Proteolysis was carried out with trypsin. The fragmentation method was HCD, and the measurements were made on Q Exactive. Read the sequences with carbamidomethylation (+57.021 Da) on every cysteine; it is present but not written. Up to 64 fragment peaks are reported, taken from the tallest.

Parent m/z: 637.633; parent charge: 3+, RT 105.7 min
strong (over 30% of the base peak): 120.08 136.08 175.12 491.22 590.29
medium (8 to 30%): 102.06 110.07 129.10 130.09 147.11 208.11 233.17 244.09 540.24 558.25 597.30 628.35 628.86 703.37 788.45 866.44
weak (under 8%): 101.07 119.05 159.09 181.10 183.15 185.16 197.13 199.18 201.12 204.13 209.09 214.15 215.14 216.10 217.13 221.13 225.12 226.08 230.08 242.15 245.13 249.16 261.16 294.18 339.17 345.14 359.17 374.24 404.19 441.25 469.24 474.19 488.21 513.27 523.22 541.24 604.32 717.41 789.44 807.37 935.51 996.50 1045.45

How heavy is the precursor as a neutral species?
The expression (m/z − 1.00728) × 3 evaluates to 1909.877 Da.

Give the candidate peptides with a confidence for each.
QLNSDPFNEYLVSNDR
Probability: 0.99

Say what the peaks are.
immonium Y at 136.08, immonium F at 120.08, y5 at 590.29, y1 at 175.12, y4 at 491.22, y6 at 703.37, y7 at 866.44, NE internal at 244.09, b5-H2O at 540.24, b5 at 558.25, immonium E at 102.06, a1 at 101.07, PFN internal at 359.17, NE-H2O internal at 226.08, PF-CO internal at 217.13, b3-NH3 at 339.17, b2 at 242.15, y3 at 404.19, PFNE internal at 488.21, NE-CO internal at 216.10, PF internal at 245.13, a2 at 214.15, b9 at 1045.45, y4-NH3 at 474.19, ND internal at 230.08, b2-NH3 at 225.12

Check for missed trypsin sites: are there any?
Zero.

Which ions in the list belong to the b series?
b2, b5 and b9.